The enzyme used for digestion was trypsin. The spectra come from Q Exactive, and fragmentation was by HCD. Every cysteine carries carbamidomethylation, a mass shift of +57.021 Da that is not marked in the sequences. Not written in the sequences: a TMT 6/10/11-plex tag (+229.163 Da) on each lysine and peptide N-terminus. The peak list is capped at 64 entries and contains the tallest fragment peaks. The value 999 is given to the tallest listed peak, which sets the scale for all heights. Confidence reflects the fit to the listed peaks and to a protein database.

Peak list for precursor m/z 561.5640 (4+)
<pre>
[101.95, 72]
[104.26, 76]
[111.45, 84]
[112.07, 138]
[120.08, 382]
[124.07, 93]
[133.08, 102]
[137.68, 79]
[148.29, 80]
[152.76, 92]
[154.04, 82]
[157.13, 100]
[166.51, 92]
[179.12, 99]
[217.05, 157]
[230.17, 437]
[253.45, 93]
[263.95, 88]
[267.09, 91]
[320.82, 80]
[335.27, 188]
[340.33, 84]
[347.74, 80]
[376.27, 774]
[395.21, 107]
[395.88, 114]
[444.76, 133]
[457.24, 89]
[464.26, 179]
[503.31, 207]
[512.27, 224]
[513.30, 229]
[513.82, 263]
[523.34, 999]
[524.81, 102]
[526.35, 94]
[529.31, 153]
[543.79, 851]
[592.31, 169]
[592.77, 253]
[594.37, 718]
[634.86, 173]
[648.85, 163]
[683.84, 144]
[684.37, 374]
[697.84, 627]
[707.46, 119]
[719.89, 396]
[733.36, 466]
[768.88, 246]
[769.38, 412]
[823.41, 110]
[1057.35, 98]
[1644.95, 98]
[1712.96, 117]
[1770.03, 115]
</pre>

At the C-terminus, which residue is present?
That is lysine (K).

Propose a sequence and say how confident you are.
KADDS[Phospho]EPLAALAFK, 0.99

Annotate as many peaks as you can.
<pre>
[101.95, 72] unknown
[104.26, 76] unknown
[111.45, 84] unknown
[112.07, 138] unknown
[120.08, 382] immonium F
[124.07, 93] unknown
[133.08, 102] unknown
[137.68, 79] unknown
[148.29, 80] unknown
[152.76, 92] unknown
[154.04, 82] unknown
[157.13, 100] unknown
[166.51, 92] unknown
[179.12, 99] unknown
[217.05, 157] unknown
[230.17, 437] cleaved tag
[253.45, 93] unknown
[263.95, 88] unknown
[267.09, 91] unknown
[320.82, 80] unknown
[335.27, 188] unknown
[340.33, 84] unknown
[347.74, 80] unknown
[376.27, 774] y1
[395.21, 107] unknown
[395.88, 114] unknown
[444.76, 133] b4++
[457.24, 89] unknown
[464.26, 179] unknown
[503.31, 207] unknown
[512.27, 224] unknown
[513.30, 229] unknown
[513.82, 263] unknown
[523.34, 999] y2
[524.81, 102] unknown
[526.35, 94] unknown
[529.31, 153] unknown
[543.79, 851] b6-H3PO4++
[592.31, 169] b7-H3PO4++
[592.77, 253] b6++
[594.37, 718] y3
[634.86, 173] unknown
[648.85, 163] b8-H3PO4++
[683.84, 144] unknown
[684.37, 374] b9-H3PO4++
[697.84, 627] b8++
[707.46, 119] y4
[719.89, 396] b10-H3PO4++
[733.36, 466] b9++
[768.88, 246] b10++
[769.38, 412] b10++ isotope
[823.41, 110] unknown
[1057.35, 98] unknown
[1644.95, 98] unknown
[1712.96, 117] unknown
[1770.03, 115] unknown
</pre>

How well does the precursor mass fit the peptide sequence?
That is an error of +2.2 ppm, since the calculated m/z is 561.5627.

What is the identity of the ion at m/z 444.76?
The peak at m/z 444.76 is b4++: the first 4 residues (KADD), charge 2+.